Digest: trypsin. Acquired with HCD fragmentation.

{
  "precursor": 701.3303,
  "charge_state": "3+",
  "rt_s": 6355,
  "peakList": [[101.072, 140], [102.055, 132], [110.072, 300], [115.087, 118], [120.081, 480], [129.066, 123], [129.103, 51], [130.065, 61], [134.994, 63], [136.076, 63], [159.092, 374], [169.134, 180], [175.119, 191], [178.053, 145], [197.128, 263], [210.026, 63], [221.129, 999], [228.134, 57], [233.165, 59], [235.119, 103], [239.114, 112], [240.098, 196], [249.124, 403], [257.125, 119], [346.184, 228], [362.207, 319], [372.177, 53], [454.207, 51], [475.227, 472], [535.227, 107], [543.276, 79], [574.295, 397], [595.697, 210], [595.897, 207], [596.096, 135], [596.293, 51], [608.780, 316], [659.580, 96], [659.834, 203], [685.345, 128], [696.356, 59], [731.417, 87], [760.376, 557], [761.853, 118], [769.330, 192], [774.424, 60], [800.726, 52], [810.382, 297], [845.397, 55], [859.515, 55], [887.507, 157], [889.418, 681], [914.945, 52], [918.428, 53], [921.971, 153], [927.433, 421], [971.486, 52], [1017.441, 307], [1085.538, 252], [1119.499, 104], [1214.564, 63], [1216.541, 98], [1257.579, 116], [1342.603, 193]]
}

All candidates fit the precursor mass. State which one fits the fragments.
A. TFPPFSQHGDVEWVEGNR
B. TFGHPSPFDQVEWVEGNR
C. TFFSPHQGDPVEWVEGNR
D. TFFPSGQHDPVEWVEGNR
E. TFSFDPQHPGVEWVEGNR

C
Ion types: b and y; matched: 9 for A, 9 for B, 16 for C, 13 for D and 10 for E.

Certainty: 99%
Fragment assignments: {"101.072": "imm. Q", "102.055": "imm. E", "110.072": "imm. H", "120.081": "imm. F", "159.092": "imm. W", "169.134": "internal PV-CO", "175.119": "y_1", "197.128": "internal PV", "221.129": "a_2", "235.119": "internal PH", "249.124": "b_2", "346.184": "y_3", "372.177": "y_6-NH3(2+)", "475.227": "y_4", "535.227": "internal PHQGD", "543.276": "y_9(2+)", "574.295": "y_5", "760.376": "y_6", "761.853": "y_13(2+)", "810.382": "y_14(2+)", "845.397": "b_7", "889.418": "y_7", "918.428": "y_16-H2O(2+)", "927.433": "y_16(2+)", "1017.441": "b_9", "1085.538": "y_9", "1257.579": "y_11", "1342.603": "b_12"}